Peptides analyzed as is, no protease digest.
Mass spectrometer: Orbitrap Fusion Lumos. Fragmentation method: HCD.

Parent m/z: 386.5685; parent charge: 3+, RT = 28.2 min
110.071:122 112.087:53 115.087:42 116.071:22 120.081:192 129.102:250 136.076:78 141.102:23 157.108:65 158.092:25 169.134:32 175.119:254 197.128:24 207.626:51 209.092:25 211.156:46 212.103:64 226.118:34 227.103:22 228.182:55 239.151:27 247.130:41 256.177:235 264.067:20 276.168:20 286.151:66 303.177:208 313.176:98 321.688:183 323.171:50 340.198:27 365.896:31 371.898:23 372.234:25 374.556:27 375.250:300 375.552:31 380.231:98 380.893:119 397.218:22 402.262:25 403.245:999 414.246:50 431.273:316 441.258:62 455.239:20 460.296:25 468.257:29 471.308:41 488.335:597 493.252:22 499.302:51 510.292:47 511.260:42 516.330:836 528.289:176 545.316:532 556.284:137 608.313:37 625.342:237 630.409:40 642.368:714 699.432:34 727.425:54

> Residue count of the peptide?
It has 9 residues.

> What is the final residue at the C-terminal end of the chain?
Arginine, R.

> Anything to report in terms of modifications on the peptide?
No, none.

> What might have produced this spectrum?
  RVFLPNKQR: 99%

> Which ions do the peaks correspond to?
y1 at 175.12, y2 at 303.18, y3 at 431.27, y4 at 545.32, y5 at 642.37, y5^2 at 321.69, b2 at 256.18, b3 at 403.25, b4 at 516.33, b6 at 727.43, y1-H2O at 157.11, y1-NH3 at 158.09, y2-NH3 at 286.15, y3-NH3 at 414.25, y3-NH3^2 at 207.63, y4-NH3 at 528.29, y5-NH3 at 625.34, y5-NH3^2 at 313.18, b2-NH3 at 239.15, b2-NH3^2 at 120.08, b4-NH3 at 499.30, a2 at 228.18, a3 at 375.25, a4 at 488.34, a6 at 699.43, p-NH3^3 at 380.89, internal PN at 212.10, internal PNK at 340.20, internal PNKQ at 468.26, imm(R-NH3) at 112.09

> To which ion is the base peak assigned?
Assignment for m/z 403.245: b3, i.e. the first 3 residues (RVF), charge 1+.

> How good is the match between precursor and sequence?
The calculated m/z is 386.5682, so the error is +0.7 ppm.

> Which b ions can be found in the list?
b2, b3, b4 and b6.

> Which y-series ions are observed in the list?
y1, y2, y3, y4 and y5.